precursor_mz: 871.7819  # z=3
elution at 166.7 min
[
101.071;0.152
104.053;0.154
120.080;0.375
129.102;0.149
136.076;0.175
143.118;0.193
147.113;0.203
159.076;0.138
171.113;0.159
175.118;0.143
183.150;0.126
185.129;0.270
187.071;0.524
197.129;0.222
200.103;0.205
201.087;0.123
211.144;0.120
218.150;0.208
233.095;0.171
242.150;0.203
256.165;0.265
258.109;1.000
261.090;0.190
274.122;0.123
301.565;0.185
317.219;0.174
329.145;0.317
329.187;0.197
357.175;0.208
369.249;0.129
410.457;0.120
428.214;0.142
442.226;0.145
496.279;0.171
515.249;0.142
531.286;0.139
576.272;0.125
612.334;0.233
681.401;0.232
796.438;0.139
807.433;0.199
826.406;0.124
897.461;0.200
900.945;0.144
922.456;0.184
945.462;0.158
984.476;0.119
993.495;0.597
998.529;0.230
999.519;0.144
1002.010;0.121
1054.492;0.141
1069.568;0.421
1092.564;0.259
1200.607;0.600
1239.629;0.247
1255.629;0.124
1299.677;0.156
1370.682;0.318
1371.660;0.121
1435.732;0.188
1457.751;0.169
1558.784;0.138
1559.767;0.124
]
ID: GEAVALALAQMTSAVMATTDHNIVAK - 99%
Monoisotopic mass: 2612.3302 Da
Explained intensity: 45%
Backbone bonds with an ion: 16 of 25
Protein: Uncharacterized protein (DPMN_134783, A0A9D4JF71)
Location: 323-348
Fragment annotation: 101.071 imm Q | 104.053 imm M | 129.102 y1-H2O | 147.113 y1 | 159.076 a2 | 187.071 b2 | 218.150 y2 | 242.150 internal AVA | 256.165 internal ALA | 258.109 b3 | 317.219 y3 | 357.175 b4 | 369.249 internal ALAL | 428.214 b5 | 612.334 b7 | 681.401 y6 | 796.438 y7 | 900.945 y17-NH3^2+ | 998.529 y9 | 1069.568 y10 | 1200.607 y11 | 1299.677 y12 | 1457.751 y14 | 1558.784 y15

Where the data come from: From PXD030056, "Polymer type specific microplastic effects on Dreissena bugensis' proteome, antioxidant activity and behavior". The origin of the sample is Dreissena rostriformis bugensis. Cleaved with trypsin. Data acquired on Q Exactive HF-X.